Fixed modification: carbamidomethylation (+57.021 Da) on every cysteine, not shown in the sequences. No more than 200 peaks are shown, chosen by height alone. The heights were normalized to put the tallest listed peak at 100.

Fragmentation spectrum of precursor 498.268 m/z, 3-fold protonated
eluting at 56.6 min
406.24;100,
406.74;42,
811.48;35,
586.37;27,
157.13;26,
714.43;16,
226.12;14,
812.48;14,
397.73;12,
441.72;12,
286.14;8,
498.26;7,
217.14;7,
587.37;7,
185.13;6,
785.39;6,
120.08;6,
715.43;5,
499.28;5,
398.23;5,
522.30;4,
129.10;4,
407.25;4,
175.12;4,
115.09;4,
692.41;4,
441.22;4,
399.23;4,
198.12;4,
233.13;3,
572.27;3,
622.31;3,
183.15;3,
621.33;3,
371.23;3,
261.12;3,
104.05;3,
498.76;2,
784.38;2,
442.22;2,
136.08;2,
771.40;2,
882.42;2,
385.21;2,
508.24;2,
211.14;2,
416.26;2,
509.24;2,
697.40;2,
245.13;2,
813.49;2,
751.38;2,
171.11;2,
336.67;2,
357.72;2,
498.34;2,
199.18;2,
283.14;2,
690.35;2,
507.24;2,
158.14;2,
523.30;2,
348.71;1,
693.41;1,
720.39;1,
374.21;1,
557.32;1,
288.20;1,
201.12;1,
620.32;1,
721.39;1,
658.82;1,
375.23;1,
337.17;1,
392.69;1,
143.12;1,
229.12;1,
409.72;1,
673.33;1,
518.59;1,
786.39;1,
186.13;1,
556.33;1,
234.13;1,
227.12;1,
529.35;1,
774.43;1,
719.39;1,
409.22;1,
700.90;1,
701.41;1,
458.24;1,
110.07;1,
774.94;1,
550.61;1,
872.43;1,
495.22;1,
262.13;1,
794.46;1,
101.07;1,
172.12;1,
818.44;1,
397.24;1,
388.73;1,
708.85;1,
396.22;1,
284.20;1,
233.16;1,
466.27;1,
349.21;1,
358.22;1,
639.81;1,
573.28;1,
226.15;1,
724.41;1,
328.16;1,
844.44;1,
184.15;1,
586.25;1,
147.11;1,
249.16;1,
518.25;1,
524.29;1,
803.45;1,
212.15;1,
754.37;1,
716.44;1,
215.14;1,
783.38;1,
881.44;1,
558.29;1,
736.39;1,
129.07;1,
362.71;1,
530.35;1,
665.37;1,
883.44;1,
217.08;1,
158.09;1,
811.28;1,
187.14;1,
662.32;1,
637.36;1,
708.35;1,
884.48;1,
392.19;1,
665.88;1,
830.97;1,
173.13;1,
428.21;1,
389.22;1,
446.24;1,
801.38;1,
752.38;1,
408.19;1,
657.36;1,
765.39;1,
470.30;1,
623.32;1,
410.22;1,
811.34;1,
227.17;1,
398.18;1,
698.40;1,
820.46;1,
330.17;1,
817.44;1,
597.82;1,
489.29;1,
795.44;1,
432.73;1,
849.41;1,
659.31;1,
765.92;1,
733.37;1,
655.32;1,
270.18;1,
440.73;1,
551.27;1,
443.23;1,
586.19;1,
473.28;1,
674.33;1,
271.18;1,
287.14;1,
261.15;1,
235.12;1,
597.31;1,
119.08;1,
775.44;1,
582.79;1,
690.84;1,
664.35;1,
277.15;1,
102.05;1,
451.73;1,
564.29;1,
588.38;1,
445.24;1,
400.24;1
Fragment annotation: y1 175.12 | y2 288.20 | y4 522.30 | y6 692.41 | y7 820.46 | b4 458.24 | b5 572.27 | b6 673.33 | b6++ 337.17 | b7 801.38 | b8 872.43 | y1-NH3 158.09 | y2-NH3 271.18 | y7-NH3 803.45 | b6-H2O 655.32 | b6-H2O++ 328.16 | b7-H2O 783.38 | b7-H2O++ 392.19 | b7-NH3++ 392.69 | b10-NH3++ 551.27 | imm(Q) 101.07 | imm(F) 120.08 | y4 M+1 523.30 | b5 M+1 573.28 | b6 M+1 674.33 | y6 M+1 693.41
Interpretation: SRDVNTQAVFSLR 90%
Modified residues: none
Calculated monoisotopic mass: 1491.7794 Da
Bond coverage: 8 of 12
Neutral mass: 1491.782 Da
Residues the ladder does not order: S1-V4, F10-S11
Looks chimeric with: AIPQGIQIR/2 at m/z 498.30, with b2 185.13 | y3 416.26 | y4 529.35 | y5 586.37 | y6 714.43 | y7 811.48

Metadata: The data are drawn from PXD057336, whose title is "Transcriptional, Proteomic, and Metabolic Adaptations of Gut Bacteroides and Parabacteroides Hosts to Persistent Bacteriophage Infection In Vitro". Proteins were cut into peptides with trypsin. Recorded with HCD fragmentation (instrument: Orbitrap Exploris 480).